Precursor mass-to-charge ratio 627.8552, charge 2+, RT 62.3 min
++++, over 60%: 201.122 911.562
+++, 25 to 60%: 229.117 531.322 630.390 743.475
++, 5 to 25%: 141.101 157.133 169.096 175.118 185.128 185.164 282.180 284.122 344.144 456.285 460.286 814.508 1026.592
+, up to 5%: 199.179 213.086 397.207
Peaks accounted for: 175.118 (y1), 460.286 (y4), 531.322 (y5), 630.390 (y6), 743.475 (y7), 814.508 (y8), 911.562 (y9), 456.285 (y9 2+), 1026.592 (y10), 229.117 (b2), 344.144 (b3), 201.122 (a2), 141.101 (internal PA-CO), 157.133 (internal AL-CO), 169.096 (internal PA), 185.128 (internal AL), 213.086 (internal DP), 282.180 (internal PAL), 284.122 (internal DPA), 397.207 (internal IDPA)
Rank 1: DIDPALVATALR (99%)
Modifications: none; Precursor error: -1.7 ppm; Intensity explained: 98%; Backbone bonds with an ion: 8 of 11; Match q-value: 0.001; Neutral mass: 1253.696 Da; Residues whose order the peaks leave open: D1-I2, T9-L11

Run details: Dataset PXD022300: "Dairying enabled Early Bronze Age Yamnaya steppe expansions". The sample: organism: Homo sapiens; material: dental calculus (ancient). Protease used: trypsin. Measured on Q Exactive HF.